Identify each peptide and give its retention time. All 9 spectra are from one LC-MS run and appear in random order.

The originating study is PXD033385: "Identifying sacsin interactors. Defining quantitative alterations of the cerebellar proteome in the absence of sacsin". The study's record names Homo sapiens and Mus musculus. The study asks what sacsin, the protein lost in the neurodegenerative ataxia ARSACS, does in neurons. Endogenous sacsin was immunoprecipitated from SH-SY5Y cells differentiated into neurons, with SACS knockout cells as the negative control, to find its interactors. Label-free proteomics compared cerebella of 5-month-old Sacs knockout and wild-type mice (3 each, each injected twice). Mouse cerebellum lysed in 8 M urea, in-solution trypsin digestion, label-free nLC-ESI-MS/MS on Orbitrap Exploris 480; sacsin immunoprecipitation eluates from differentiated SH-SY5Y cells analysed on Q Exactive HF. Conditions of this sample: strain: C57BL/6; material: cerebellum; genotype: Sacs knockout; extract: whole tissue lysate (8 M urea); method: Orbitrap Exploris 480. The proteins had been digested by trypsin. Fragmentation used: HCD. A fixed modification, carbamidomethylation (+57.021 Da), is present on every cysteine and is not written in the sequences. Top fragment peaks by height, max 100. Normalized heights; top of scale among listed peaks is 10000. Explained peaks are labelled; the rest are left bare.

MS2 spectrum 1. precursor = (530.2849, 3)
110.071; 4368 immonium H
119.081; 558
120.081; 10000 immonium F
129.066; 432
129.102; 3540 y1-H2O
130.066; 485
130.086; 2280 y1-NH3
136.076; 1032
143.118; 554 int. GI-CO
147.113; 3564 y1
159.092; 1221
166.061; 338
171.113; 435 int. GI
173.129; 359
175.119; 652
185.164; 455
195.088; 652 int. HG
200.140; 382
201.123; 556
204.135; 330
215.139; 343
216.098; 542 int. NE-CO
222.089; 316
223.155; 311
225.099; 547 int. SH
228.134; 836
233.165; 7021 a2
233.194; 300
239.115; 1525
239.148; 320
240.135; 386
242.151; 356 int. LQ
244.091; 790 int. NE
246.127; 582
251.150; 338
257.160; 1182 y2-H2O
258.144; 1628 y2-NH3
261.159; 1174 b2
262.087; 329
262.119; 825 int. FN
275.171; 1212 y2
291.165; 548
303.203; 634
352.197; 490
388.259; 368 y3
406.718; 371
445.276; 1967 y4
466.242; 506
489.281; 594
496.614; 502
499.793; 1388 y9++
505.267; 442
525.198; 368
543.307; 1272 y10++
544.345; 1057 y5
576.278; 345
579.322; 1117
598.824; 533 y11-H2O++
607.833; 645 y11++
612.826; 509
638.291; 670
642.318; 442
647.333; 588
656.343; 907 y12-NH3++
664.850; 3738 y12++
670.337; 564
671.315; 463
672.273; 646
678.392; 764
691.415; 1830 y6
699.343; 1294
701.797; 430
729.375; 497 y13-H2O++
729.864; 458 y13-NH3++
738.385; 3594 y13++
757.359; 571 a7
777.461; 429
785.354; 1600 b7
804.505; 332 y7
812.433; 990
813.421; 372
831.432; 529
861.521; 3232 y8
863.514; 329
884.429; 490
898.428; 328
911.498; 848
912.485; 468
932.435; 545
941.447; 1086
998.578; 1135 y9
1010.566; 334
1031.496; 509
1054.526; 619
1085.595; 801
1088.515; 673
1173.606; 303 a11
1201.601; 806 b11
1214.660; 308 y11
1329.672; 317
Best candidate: LFNESHGIFVGLQK
ID confidence: secure
Runners-up: -
Eluted at 51.0 min

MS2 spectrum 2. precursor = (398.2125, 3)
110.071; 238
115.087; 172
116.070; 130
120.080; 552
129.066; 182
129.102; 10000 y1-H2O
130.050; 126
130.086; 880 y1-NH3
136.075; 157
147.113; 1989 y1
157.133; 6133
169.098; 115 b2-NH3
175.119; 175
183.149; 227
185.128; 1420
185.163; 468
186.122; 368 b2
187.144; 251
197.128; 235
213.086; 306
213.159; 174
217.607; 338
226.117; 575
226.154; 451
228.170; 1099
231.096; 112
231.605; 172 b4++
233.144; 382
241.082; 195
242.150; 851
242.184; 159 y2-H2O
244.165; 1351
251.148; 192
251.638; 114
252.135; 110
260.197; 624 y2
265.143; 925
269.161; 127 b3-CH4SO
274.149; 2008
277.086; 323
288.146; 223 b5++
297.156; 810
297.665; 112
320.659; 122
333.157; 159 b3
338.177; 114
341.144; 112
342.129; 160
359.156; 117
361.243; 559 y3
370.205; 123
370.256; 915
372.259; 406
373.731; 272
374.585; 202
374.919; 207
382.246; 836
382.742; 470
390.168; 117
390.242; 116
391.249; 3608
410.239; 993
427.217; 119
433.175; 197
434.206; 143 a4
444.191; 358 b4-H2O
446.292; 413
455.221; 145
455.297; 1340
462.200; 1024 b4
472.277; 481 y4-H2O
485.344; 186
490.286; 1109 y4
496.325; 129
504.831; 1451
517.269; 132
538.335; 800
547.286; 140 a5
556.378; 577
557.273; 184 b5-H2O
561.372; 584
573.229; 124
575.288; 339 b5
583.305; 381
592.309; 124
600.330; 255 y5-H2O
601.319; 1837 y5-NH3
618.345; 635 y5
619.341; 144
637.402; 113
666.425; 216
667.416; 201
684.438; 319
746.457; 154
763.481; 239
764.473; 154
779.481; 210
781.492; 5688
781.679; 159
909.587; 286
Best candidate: GKM[Oxidation]ELQETIK
ID confidence: secure
Runners-up: -
Likely also present: ALVKPQAIKPK (3+), giving b2 185.128, y2 244.165, y3 372.259, y4 485.344, y5 556.378, b6 637.402, y6 684.438, y7 781.492, y8 909.587
Eluted at 21.3 min

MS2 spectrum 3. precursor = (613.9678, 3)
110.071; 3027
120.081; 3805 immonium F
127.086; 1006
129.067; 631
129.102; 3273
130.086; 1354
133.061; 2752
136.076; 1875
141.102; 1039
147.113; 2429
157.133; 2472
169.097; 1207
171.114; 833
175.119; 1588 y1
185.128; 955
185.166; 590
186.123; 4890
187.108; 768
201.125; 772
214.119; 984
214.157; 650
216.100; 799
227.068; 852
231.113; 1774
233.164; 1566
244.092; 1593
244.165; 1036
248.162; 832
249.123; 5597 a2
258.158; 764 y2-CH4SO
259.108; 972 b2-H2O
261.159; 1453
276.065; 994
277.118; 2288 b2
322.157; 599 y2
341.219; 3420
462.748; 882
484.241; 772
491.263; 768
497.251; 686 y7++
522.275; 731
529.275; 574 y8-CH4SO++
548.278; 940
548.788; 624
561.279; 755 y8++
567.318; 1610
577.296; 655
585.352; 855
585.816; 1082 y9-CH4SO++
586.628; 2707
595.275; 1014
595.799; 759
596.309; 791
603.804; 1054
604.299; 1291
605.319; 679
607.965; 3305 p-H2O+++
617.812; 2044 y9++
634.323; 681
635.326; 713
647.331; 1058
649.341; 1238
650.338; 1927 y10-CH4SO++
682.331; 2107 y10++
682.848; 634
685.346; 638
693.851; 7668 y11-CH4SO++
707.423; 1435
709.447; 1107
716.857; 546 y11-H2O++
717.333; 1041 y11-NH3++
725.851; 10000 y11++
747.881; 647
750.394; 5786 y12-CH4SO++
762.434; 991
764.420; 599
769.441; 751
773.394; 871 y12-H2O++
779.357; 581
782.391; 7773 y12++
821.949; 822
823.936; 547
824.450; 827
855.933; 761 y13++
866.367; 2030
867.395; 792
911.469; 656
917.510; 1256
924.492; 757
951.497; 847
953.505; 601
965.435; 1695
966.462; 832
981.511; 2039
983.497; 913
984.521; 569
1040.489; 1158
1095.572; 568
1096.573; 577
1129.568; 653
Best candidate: EFLSELQRKEEEM[Oxidation]R
ID confidence: secure
Runners-up: -
Eluted at 35.3 min

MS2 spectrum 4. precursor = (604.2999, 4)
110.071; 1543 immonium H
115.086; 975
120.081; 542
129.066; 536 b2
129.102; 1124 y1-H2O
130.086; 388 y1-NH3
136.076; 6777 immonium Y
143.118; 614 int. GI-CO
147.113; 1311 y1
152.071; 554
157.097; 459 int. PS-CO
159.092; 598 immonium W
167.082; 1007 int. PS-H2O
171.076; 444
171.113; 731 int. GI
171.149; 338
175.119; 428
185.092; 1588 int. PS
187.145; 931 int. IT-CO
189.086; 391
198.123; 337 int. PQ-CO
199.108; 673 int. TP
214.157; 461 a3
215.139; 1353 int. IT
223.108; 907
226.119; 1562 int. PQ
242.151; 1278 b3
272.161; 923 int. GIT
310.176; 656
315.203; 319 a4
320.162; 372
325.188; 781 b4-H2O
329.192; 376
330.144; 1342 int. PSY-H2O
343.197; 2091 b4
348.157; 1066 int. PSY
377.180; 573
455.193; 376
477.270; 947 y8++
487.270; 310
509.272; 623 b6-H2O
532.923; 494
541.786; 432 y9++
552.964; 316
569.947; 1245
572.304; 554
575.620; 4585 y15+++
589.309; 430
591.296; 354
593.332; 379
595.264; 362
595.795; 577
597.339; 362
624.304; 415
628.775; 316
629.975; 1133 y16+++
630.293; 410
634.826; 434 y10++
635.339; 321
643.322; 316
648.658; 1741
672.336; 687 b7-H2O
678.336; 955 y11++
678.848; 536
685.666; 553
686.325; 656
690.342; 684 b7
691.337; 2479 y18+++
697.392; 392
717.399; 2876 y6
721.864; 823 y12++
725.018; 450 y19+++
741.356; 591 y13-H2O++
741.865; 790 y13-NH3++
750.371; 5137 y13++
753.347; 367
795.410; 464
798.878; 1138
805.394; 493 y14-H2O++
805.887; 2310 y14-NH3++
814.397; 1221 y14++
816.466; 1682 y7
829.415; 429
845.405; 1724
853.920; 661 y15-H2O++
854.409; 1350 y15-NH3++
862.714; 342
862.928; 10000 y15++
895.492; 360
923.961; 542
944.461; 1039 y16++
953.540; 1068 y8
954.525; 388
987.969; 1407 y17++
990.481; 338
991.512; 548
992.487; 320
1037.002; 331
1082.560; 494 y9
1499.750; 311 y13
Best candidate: AGITPSYPQGSSWEHVSNNVRK
ID confidence: secure
Runners-up: -
Eluted at 36.5 min

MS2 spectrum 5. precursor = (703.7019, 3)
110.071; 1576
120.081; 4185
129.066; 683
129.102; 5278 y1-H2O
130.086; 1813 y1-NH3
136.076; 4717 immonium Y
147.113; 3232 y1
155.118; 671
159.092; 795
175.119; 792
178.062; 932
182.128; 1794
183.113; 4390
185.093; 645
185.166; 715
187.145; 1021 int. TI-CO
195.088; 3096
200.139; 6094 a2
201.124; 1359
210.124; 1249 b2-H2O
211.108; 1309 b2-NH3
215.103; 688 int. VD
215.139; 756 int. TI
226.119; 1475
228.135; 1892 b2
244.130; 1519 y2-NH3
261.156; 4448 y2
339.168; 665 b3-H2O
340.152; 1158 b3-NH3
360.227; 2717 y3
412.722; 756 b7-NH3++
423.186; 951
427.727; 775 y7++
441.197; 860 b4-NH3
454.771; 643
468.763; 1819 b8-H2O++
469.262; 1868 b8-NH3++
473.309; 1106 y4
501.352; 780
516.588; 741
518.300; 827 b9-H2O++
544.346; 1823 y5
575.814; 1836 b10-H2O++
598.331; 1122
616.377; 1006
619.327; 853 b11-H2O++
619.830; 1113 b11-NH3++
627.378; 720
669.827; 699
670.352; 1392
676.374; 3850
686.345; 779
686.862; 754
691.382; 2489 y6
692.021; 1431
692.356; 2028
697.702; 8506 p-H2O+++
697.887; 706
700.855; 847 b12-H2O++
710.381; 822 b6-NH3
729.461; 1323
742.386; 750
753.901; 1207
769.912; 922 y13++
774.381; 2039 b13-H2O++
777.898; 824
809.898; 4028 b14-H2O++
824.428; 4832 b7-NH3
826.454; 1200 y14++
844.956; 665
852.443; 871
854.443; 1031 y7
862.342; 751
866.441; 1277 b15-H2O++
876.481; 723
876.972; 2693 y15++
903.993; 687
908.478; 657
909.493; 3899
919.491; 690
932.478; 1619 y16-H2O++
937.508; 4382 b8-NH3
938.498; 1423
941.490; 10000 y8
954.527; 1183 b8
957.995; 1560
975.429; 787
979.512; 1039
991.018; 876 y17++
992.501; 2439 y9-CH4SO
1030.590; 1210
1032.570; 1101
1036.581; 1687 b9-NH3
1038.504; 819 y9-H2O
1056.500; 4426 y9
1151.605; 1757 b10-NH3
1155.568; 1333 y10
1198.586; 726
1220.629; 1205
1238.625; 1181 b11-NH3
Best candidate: QVETIRNLVDSYM[Oxidation]AIVNK
ID confidence: secure
Runners-up: -
Eluted at 69.1 min

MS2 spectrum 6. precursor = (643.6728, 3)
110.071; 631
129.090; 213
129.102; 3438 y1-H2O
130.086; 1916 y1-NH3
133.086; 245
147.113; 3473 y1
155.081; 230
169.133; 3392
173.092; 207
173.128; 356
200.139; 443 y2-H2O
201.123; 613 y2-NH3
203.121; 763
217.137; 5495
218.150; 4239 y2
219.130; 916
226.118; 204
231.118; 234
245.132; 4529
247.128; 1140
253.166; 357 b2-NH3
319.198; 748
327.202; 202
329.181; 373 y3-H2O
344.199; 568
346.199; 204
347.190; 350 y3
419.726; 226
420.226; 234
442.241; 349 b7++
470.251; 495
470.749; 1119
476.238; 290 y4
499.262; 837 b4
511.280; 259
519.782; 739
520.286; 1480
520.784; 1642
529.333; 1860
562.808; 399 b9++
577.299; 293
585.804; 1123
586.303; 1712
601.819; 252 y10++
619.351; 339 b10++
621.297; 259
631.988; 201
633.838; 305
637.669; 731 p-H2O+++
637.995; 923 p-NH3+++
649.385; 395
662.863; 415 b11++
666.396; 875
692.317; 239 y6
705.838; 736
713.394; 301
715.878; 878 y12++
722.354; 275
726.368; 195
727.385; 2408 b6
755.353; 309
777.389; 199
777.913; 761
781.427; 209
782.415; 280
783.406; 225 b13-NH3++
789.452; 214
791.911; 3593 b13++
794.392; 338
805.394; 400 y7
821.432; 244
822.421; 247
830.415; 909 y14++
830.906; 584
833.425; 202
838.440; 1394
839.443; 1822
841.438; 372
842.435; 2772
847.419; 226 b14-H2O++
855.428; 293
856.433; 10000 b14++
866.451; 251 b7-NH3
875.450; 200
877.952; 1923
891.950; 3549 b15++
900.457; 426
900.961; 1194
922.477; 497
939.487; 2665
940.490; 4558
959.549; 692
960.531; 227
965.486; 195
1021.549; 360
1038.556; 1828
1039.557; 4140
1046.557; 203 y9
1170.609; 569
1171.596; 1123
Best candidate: LRNDVERLQLSEEEAK
ID confidence: secure
Runners-up: -
Eluted at 29.6 min

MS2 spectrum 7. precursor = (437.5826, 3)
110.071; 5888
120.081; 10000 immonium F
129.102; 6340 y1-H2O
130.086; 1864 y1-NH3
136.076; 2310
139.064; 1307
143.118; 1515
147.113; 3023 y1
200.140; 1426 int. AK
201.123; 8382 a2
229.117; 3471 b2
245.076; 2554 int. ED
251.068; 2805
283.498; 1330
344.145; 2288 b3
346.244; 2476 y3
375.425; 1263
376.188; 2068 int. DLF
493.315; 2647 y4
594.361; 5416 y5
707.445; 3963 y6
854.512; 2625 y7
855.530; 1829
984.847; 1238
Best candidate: VEDLFLTFAKK
ID confidence: secure
Runners-up: -
Eluted at 56.2 min

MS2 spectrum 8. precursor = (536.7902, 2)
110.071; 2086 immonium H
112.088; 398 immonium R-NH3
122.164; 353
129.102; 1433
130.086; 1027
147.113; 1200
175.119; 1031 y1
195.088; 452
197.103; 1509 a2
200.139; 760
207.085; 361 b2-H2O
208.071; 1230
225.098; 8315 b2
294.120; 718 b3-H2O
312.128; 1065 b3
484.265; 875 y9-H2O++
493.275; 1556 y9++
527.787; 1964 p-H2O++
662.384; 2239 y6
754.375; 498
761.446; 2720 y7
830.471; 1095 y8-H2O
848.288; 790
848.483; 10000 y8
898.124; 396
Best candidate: SHSVSSSILR
ID confidence: secure
Runners-up: -
Eluted at 23.5 min

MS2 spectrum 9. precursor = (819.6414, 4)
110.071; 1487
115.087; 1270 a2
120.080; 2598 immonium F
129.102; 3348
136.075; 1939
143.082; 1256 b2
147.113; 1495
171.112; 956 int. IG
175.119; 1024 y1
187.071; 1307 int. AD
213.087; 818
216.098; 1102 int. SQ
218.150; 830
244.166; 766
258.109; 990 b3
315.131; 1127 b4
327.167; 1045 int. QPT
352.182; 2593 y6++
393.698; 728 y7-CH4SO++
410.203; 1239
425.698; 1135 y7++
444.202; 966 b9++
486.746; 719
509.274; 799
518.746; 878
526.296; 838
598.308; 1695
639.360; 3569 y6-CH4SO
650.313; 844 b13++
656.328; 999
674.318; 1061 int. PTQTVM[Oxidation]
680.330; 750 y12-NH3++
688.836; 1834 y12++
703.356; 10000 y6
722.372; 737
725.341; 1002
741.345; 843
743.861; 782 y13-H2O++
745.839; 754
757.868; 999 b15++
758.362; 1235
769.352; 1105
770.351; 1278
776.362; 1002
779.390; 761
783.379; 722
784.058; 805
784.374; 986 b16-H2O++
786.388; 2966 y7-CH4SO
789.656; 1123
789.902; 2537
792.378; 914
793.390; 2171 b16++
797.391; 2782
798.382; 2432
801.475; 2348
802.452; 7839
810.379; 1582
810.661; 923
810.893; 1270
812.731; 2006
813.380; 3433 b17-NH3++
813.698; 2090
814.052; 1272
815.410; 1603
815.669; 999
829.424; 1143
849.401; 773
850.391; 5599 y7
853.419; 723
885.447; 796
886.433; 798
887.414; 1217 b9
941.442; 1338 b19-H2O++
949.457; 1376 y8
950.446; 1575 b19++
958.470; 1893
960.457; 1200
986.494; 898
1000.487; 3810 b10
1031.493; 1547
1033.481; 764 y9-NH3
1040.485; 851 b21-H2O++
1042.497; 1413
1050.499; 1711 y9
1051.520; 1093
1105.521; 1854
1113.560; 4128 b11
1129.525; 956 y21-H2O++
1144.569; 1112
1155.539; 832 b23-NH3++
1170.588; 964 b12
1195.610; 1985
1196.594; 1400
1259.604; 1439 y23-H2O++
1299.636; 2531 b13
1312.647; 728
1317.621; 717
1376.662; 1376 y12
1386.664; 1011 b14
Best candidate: AADGPGDRFIIGESQAGEQPTQTVM[Oxidation]PGQVM[Oxidation]R
ID confidence: secure
Runners-up: -
Eluted at 44.0 min